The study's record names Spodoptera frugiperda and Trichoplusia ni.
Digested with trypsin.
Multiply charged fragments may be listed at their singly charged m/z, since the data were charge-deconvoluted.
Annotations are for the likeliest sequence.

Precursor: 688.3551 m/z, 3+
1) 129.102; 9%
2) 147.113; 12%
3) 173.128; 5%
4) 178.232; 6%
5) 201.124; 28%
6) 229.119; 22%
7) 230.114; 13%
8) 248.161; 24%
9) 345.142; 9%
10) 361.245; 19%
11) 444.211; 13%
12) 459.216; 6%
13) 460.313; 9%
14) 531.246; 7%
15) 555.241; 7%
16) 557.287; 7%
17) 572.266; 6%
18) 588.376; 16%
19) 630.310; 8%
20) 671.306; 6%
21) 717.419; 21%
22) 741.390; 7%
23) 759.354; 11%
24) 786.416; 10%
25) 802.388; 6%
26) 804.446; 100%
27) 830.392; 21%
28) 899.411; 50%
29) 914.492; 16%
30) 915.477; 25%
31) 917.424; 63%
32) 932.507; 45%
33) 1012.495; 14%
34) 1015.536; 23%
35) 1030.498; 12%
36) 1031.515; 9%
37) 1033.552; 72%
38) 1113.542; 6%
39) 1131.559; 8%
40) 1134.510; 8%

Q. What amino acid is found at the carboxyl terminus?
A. That is lysine (K).

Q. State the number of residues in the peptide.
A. Residues: 19.

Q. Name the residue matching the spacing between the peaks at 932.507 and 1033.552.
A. The residue mass of threonine (T) is 101.048, which matches the gap of 101.045.

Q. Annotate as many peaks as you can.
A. 147.113 y1 | 248.161 y2 | 361.245 y3 | 460.313 y4 | 588.376 y5 | 717.419 y6 | 804.446 y7 | 932.507 y8 | 1033.552 y9 | 229.119 b2 | 630.310 b6 | 759.354 b7 | 830.392 b8 | 917.424 b9 | 459.216 b9^2 | 1030.498 b10 | 1131.559 b11 | 802.388 b15^2 | 129.102 y1-H2O | 914.492 y8-H2O | 915.477 y8-NH3 | 1015.536 y9-H2O | 899.411 b9-H2O | 1012.495 b10-H2O | 1113.542 b11-H2O | 201.124 a2 | 230.114 internal TQ | 345.142 internal QSE | 444.211 internal DKAE

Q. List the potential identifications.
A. VESDKAEASITQSEQVITK
Estimated confidence: almost certain, 99%

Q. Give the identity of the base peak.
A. m/z 804.446 is y7: the last 7 residues (SEQVITK), charge 1+.

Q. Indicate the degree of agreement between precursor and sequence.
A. Calculated m/z: 688.3549; error: +0.2 ppm.

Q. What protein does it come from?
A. Uncharacterized protein LOC113508965 isoform X1 (LOC113508965, A0A7E5X5S9, Trichoplusia ni), residues 172 to 190.